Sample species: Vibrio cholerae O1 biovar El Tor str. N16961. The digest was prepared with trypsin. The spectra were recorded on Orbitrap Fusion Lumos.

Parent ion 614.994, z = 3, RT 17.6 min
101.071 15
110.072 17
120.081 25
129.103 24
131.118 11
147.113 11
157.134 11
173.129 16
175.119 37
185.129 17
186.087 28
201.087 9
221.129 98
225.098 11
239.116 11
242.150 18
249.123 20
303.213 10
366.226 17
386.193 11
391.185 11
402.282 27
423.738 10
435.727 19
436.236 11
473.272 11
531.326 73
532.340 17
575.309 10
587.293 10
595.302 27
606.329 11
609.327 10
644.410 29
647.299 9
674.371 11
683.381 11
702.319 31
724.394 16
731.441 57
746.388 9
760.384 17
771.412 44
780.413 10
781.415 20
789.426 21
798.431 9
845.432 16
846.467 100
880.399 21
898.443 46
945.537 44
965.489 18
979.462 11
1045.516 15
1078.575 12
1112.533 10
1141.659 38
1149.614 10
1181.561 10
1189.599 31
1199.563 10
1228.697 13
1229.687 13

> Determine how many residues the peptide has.
16 residues in total.

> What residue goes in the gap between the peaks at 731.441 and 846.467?
Between the peaks lies a gap of 115.026, matching aspartate (D), for which the residue mass is 115.027.

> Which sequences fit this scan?
- TFQTHSPVVDSIEVKR, very high, 99%

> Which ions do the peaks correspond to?
- 101.071: imm Q
- 110.072: imm H
- 120.081: imm F
- 175.119: y(1)
- 221.129: a(2)
- 225.098: int. HS
- 239.116: int. TH
- 249.123: b(2)
- 303.213: y(2)
- 366.226: y(6)++
- 391.185: b(7)-H2O++
- 402.282: y(3)
- 423.738: y(7)++
- 473.272: y(8)++
- 531.326: y(4)
- 644.410: y(5)
- 674.371: y(12)-H2O++
- 683.381: y(12)++
- 702.319: b(6)
- 731.441: y(6)
- 846.467: y(7)
- 898.443: b(8)
- 945.537: y(8)
- 1112.533: b(10)
- 1141.659: y(10)
- 1181.561: b(11)-H2O
- 1199.563: b(11)
- 1228.697: y(11)

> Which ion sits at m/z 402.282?
At m/z 402.282: y(3), corresponding to the last 3 residues (VKR), charge 1+.

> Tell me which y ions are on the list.
y1, y2, y3, y4, y5, y6, y7, y8, y10, y11 and y12.

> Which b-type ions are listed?
b2, b6, b8, b10 and b11.

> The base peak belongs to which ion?
At m/z 846.467 the ion is y(7), which denotes the last 7 residues (DSIEVKR), charge 1+.